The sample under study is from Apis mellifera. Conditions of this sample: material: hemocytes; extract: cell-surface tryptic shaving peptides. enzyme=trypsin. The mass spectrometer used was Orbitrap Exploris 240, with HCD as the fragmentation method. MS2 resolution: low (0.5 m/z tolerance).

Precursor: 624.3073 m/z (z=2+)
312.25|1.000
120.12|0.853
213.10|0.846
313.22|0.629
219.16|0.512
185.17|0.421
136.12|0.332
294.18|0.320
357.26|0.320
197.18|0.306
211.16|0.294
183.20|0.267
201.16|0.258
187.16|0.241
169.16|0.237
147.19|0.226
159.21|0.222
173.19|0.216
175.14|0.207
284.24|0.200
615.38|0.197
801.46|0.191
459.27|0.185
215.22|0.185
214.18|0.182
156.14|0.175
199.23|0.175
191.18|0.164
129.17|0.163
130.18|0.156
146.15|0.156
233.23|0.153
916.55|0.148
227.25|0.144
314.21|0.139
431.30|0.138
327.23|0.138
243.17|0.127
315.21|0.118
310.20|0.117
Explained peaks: y1 = 147.19 | y3 = 357.26 | y7 = 801.46 | y8 = 916.55 | b2 = 219.16 | y1-18 = 129.17 | y2-17 = 243.17 | b2-18 = 201.16 | a2 = 191.18 | immonium W = 159.21
Peptide matches:
1. MSIDWGSNPLK [confident]
Modified residues: none | Formula: C55H86N14O17S | Mass error: -1.3 ppm | Intensity explained: 21% | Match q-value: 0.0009 | Termini: one end was not made by the enzyme | Residues whose order the peaks leave open: M1-S2, W5-N8, P9-L10